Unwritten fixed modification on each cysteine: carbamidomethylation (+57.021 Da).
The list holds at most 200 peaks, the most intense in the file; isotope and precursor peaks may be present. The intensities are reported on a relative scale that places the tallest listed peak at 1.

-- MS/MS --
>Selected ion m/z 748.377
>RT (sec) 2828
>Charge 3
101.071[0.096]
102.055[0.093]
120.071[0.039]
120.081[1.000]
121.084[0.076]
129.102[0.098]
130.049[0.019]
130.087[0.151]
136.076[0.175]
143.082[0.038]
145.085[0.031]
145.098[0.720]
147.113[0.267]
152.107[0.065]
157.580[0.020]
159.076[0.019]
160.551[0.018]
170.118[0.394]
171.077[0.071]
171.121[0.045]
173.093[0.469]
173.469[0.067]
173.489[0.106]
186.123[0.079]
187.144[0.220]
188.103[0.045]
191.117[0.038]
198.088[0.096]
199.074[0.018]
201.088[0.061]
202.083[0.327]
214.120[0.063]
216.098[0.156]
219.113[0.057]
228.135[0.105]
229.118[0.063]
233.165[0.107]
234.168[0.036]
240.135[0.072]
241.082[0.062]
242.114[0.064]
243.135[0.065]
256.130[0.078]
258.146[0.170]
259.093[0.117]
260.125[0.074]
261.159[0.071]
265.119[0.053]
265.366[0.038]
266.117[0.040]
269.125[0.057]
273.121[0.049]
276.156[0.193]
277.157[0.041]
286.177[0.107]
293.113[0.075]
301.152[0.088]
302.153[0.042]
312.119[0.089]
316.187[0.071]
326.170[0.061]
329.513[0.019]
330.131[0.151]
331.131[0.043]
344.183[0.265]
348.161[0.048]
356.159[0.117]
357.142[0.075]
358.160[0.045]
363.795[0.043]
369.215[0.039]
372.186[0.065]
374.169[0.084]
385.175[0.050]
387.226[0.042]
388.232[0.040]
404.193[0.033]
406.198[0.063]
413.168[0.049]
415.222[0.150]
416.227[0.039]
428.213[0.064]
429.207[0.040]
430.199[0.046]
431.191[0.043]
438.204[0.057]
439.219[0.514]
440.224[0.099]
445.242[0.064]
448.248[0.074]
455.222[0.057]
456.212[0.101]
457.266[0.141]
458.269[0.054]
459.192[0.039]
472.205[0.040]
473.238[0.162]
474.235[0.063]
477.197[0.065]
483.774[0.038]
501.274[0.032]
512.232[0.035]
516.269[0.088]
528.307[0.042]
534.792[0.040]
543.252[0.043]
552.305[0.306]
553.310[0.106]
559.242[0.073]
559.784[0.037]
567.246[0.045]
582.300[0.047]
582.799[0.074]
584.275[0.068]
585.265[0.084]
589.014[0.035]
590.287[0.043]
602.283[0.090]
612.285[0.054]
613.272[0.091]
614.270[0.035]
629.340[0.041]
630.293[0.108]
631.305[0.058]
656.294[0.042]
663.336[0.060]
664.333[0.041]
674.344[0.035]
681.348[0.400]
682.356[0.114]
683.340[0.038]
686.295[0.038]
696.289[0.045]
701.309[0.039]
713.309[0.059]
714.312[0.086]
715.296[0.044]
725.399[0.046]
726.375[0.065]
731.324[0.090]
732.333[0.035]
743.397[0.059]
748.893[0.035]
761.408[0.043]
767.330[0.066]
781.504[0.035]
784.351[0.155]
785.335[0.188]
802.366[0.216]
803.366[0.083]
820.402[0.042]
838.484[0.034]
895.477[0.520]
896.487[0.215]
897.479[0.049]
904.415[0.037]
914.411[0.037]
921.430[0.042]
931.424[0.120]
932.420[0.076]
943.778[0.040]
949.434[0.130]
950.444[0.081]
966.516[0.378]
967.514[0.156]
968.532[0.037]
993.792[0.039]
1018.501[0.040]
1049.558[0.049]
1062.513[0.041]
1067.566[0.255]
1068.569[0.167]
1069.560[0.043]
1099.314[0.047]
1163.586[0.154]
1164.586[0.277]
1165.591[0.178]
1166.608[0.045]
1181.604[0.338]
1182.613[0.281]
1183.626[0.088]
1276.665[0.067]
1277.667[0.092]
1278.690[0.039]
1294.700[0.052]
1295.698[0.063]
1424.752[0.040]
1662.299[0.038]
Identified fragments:
* 120.081 = immonium F
* 145.098 = a2
* 895.477 = y6
* 439.219 = y3
* 173.093 = b2
* 681.348 = y5
* 966.516 = y7
* 1181.604 = y9
* 202.083 = internal SN
* 552.305 = y4
* 1182.613 = y9 M+1
* 1164.586 = y9-NH3
* 147.113 = y1
* 344.183 = internal K[+86.0368]E
* 1067.566 = y8
* 802.366 = b8
* 896.487 = y6 M+1
* 276.156 = y2
* 785.335 = b8-NH3
* 1165.591 = y9-NH3 M+1
* 136.076 = immonium Y
* 258.146 = y2-H2O
* 1068.569 = y8 M+1
* 473.238 = b5
* 216.098 = internal NT
* 967.514 = y7 M+1
* 784.351 = b8-H2O
* 1163.586 = y9-H2O
* 130.087 = y1-NH3
* 330.131 = internal EEA
* 415.222 = internal AK[+86.0368]E
* 457.266 = internal K[+86.0368]EI
* 949.434 = b9
* 931.424 = b9-H2O
* 356.159 = b4-H2O
* 259.093 = internal EE
* 682.356 = y5 M+1
* 233.165 = internal FI-CO
* 286.177 = internal AK[+86.0368]
* 553.310 = y4 M+1
* 228.135 = internal IN
* 456.212 = b5-NH3
* 440.224 = y3 M+1
* 129.102 = y1-H2O
* 198.088 = internal NT-H2O
* 102.055 = immonium E
* 1277.667 = y10-NH3
* 731.324 = b7
* 602.283 = b6
* 312.119 = internal EEA-H2O
* 1183.626 = y9 M+2
* 301.152 = internal SNV
* 516.269 = internal TAK[+86.0368]E
* 374.169 = b4
* 803.366 = b8 M+1
* 950.444 = b9 M+1
* 186.123 = internal NV-CO
* 121.084 = immonium F M+1
* 932.420 = b9-H2O M+1
* 357.142 = b4-NH3
* 293.113 = internal YE
* 582.799 = y9-NH3 2+
* 260.125 = b3
* 448.248 = y6 2+
* 316.187 = internal K[+86.0368]E-CO
* 261.159 = internal FI
* 584.275 = b6-H2O
* 1276.665 = y10-H2O
* 243.135 = internal EI
* 477.197 = internal EEAF
* 445.242 = a5
* 242.114 = b3-H2O
* 406.198 = internal EIY
* 214.120 = internal NV
* 229.118 = internal VE
* 1295.698 = y10 M+1
* 241.082 = internal EE-H2O
* 326.170 = internal K[+86.0368]E-H2O
* 201.088 = internal EA
* 663.336 = y5-H2O
* 713.309 = b7-H2O
* 455.222 = b5-H2O
* 219.113 = internal AF
* 458.269 = internal K[+86.0368]EI M+1
* 265.119 = internal YE-CO
* 1294.700 = y10
* 1049.558 = y8-H2O
* 273.121 = internal ASN
* 582.300 = y9-H2O 2+
* 358.160 = internal VEE
* 188.103 = internal NT-CO
* 331.131 = internal EEA M+1
* 921.430 = a9
* 302.153 = internal SNV M+1
* 387.226 = internal TAK[+86.0368]
* 528.307 = internal AK[+86.0368]EI
* 1062.513 = b10
* 277.157 = internal IY
* 1424.752 = y11-NH3
* 472.205 = internal NVEE
* 369.215 = internal TAK[+86.0368]-H2O
* 416.227 = internal AK[+86.0368]E M+1
* 191.117 = internal AF-CO
* 234.168 = internal FI-CO M+1
* 732.333 = b7 M+1
* 159.076 = internal AS
Candidate sequences: {"TASNVEEAFINTAK[+86.0368]EIYEK": "90%"}
Calculated mass: 2242.1005 Da
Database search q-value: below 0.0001

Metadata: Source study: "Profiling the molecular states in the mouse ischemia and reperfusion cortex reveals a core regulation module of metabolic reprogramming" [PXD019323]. organism=Mus musculus. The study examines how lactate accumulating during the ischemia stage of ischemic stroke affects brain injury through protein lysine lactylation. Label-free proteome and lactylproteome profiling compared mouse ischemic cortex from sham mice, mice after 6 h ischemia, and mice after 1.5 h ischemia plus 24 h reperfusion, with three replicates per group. The sample was digested using trypsin. Data were collected with HCD fragmentation on Q Exactive Plus.